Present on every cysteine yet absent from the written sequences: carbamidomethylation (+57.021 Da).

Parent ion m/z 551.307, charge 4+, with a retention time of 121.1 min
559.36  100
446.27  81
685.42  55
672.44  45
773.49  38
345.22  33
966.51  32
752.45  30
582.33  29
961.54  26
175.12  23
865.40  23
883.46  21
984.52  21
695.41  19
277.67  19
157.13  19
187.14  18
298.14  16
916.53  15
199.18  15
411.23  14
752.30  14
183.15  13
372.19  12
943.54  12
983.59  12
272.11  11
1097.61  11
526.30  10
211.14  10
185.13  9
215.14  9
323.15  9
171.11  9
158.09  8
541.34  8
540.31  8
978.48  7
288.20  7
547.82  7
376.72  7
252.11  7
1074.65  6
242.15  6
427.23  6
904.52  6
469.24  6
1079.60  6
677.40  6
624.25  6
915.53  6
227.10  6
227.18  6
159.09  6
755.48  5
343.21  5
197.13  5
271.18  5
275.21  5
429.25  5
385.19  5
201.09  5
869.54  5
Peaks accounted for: y2 = 275.21, y6 = 685.42, y6^2 = 343.21, y8 = 869.54, y9 = 983.59, b3 = 252.11, b4 = 323.15, b6 = 624.25, b8 = 752.30, b9 = 865.40, b10 = 978.48, y10-NH3^2 = 547.82, Imm-W = 159.09
Putative IDs:
1) GGHAWDAGLLLQNAIPEALKK [very strong, 99%]
Share of listed intensity explained: 16%
Protein: ABC-type transporter, periplasmic component (Rmet_3513, Q1LHJ1)
Position in protein: 304-324
Organism: Cupriavidus metallidurans
Specificity: one end was not made by the enzyme
Stretches of unproven order: G1-H3, W5-D6, A7-G8, L11-Q12, A14-I15, P16-L19

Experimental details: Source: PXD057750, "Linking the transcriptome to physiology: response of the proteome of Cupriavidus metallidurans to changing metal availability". Organism(s): Cupriavidus metallidurans CH34. Sample details: medium: Tris-buffered mineral salt medium with sodium gluconate. The sample was digested using trypsin. Spectra were acquired by HCD fragmentation; the instrument was Orbitrap Exploris 480.